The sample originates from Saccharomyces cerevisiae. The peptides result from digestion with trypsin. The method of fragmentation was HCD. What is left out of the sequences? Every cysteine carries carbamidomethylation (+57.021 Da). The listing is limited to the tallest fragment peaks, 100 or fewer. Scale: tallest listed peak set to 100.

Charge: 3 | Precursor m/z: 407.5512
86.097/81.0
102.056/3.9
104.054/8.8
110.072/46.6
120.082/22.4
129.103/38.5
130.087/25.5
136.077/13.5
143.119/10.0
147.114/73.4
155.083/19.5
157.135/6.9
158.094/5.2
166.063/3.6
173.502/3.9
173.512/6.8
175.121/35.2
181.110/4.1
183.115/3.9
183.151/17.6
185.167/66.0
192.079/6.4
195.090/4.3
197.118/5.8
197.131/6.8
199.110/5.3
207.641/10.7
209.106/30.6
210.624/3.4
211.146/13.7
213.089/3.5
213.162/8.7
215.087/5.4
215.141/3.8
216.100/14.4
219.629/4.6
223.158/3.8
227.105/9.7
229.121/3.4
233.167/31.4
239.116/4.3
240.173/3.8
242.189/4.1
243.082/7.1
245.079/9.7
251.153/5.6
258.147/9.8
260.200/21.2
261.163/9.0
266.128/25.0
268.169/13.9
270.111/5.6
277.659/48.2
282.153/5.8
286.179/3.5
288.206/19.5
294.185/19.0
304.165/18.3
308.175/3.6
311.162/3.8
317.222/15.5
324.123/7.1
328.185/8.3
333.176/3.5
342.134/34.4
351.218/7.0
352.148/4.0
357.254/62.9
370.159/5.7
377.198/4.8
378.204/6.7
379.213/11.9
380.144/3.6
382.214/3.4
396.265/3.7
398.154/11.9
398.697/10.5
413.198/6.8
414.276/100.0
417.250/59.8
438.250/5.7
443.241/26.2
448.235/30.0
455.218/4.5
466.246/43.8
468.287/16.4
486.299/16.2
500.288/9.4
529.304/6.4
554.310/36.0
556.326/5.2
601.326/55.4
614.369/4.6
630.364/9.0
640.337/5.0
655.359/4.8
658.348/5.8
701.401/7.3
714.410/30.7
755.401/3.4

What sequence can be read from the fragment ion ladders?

Neutral precursor mass: 1219.632 Da, from m/z 407.5512 at charge 3+.

y ions: C-terminus first, starting mass water plus a proton (19.018):
y1 147.114: +128.096 = K
y2 260.200: +113.086 = L/I
y3 317.222: +57.022 = G
y4 414.276: +97.054 = P
y5 529.304: +115.028 = D
y6 658.348: +129.044 = E
y7 755.401: +97.053 = P
From the last y ion to the intact peptide (MH+): 465.24 = residues not identified by this step

Starting from a proton (1.007), the b series reads from the N-terminus:
b2 209.106: +208.099 = a gap that fits A + H (order open)
b3 266.128: +57.022 = G
b4 379.213: +113.085 = L/I
b5 466.246: +87.033 = S

Reading, N- to C-terminus: <208.099>GLSPEDPGLK (unresolved stretches are given as masses). Mass does not tell L from I, so L stands for either.

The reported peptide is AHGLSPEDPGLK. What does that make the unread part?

Gap 208.099 -> AH (208.096)
Peptide mass: 1219.620 Da (calculated).

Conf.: 99%
Fragment matches: [(147.114, "y1 +K"), (260.200, "y2 +L"), (317.222, "y3 +G"), (414.276, "y4 +P"), (207.641, "y4++"), (529.304, "y5 +D"), (658.348, "y6 +E"), (755.401, "y7 +P"), (378.204, "y7++"), (209.106, "b2 +AH"), (266.128, "b3 +G"), (379.213, "b4 +L"), (466.246, "b5 +S"), (282.153, "b6++ +P"), (129.103, "y1-H2O"), (130.087, "y1-NH3"), (242.189, "y2-H2O"), (396.265, "y4-H2O"), (640.337, "y6-H2O"), (448.235, "b5-H2O"), (181.110, "a2"), (351.218, "a4"), (438.250, "a5"), (258.147, "int GLS"), (268.169, "int PGL"), (270.111, "int DPG"), (308.175, "int HGL"), (324.123, "int PED-H2O"), (342.134, "int PED"), (86.097, "imm L/I"), (102.056, "imm E"), (110.072, "imm H")]